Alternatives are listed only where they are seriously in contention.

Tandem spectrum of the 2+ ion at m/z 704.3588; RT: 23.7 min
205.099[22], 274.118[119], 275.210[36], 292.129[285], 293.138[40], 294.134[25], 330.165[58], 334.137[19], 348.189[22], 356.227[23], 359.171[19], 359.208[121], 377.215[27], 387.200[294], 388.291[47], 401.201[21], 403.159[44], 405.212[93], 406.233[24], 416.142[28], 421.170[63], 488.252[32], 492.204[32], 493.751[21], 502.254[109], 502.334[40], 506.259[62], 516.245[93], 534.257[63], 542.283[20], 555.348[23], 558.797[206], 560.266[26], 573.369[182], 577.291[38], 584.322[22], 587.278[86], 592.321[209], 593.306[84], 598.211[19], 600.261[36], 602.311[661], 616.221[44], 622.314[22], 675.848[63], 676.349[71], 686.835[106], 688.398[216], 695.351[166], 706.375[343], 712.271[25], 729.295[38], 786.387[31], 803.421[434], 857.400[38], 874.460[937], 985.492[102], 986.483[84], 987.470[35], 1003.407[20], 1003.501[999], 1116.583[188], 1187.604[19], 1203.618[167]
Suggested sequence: GFSIEADDANLKK, almost certain
Elemental formula: C61H98N16O22
Calculated monoisotopic mass: 1406.7042 Da
Precursor mass error: -0.8 ppm
Matched intensity: 80%
Bond coverage: 11 of 12
Observed mass: 1406.703 Da
Order not fixed by the main ion series: none
Fragment assignments:
205.099 → b2
274.118 → b3-H2O
275.210 → y2
292.129 → b3
330.165 → internal SIE
348.189 → internal FSI
356.227 → internal NLK
377.215 → a4
387.200 → b4-H2O
388.291 → y3
401.201 → internal SIEA
405.212 → b4
416.142 → internal DDAN
502.254 → y9 2+
502.334 → y4
506.259 → a5
516.245 → b5-H2O
534.257 → b5
558.797 → y10 2+
573.369 → y5
587.278 → b6-H2O
593.306 → y11-H2O 2+
602.311 → y11 2+
675.848 → y12 2+
676.349 → y12 2+ M+1
688.398 → y6
695.351 → parent-H2O 2+
803.421 → y7
874.460 → y8
985.492 → y9-H2O
986.483 → y9-NH3
1003.407 → b10-NH3
1003.501 → y9
1116.583 → y10
1203.618 → y11

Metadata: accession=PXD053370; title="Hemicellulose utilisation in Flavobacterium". The analysed material came from Flavobacterium sp. F52. Sample conditions: material: whole cells; medium: minimal A medium with glucose. Proteolysis: trypsin. Spectra from Orbitrap Fusion.